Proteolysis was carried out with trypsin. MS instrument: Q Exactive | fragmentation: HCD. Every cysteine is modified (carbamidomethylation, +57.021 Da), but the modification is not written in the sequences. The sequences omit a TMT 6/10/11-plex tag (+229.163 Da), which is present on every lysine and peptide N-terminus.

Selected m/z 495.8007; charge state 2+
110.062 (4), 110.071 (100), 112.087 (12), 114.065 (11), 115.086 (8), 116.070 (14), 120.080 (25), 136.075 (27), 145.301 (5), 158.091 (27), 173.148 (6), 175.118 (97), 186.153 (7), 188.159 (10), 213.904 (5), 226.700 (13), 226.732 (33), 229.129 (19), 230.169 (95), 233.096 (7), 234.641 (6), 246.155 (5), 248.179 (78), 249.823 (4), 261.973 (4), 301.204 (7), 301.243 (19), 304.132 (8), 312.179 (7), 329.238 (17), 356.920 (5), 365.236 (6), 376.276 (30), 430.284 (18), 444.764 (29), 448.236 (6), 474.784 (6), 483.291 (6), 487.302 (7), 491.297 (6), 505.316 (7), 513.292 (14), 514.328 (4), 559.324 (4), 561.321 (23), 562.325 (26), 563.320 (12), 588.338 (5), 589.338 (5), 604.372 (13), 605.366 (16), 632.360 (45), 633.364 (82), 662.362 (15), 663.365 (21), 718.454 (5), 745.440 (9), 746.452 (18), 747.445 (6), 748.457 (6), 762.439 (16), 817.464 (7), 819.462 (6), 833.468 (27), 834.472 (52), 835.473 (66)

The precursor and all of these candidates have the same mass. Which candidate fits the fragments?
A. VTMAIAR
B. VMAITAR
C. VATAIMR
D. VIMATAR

VTMAIAR, choice A. b and y ions that find a matching peak: 8 for A, 5 for B, 3 for C and 5 for D.

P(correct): 99%
Assignments: 175.118 (y1), 230.169 (intact tag), 632.360 (b4), 158.091 (y1-NH3), 561.321 (b3), 229.129 (y2-NH3), 301.243 (a1), 430.284 (b2), 329.238 (b1), 662.362 (y6), 604.372 (a4), 112.087 (Imm-R-NH3), 745.440 (b5), 304.132 (int TMA), 246.155 (y2)